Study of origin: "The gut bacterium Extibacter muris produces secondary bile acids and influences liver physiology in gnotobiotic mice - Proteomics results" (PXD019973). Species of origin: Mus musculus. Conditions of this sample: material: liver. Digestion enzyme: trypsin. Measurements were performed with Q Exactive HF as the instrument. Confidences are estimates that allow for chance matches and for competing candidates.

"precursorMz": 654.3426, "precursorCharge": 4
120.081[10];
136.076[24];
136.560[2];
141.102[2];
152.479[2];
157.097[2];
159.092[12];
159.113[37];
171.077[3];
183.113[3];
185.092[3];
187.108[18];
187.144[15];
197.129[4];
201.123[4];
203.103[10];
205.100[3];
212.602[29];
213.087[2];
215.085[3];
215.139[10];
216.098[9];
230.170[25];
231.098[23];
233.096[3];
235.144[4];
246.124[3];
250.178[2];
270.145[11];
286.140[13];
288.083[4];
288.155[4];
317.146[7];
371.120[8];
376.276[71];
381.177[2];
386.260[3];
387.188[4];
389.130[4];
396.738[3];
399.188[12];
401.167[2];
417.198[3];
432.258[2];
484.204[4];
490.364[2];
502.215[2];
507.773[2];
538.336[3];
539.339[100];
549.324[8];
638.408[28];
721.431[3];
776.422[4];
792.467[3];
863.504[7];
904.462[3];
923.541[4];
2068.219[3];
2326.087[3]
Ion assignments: 376.276 (y1) | 539.339 (y2) | 638.408 (y3) | 923.541 (y6) | 187.108 (b2) | 288.155 (b3) | 417.198 (b4) | 270.145 (b3-H2O) | 399.188 (b4-H2O) | 159.113 (a2) | 183.113 (internal VT-H2O) | 187.144 (internal TI-CO) | 197.129 (internal TI-H2O) | 201.123 (internal VT) | 203.103 (internal TE-CO) | 205.100 (internal TM-CO) | 213.087 (internal TE-H2O) | 215.085 (internal TM-H2O) | 215.139 (internal TI) | 216.098 (internal TN) | 231.098 (internal TE) | 233.096 (internal TM) | 286.140 (internal LGD) | 317.146 (internal TNT) | 387.188 (internal GDTI) | 136.076 (Y immonium) | 230.170 (intact tag)
Ranking:
  SVTELNGDTITNTMTLGDIVYK[TMT6plex] (confidence 90%)
Backbone bonds with an ion: 7 of 21
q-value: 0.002
Protein match: Fatty acid-binding protein, liver (Fabp1, P12710)
Position in protein: 100-121
Taxon: Mus musculus
Neutral mass: 2613.341 Da
Order not shown by the fragments: S1-V2, L5-L16, G17-I19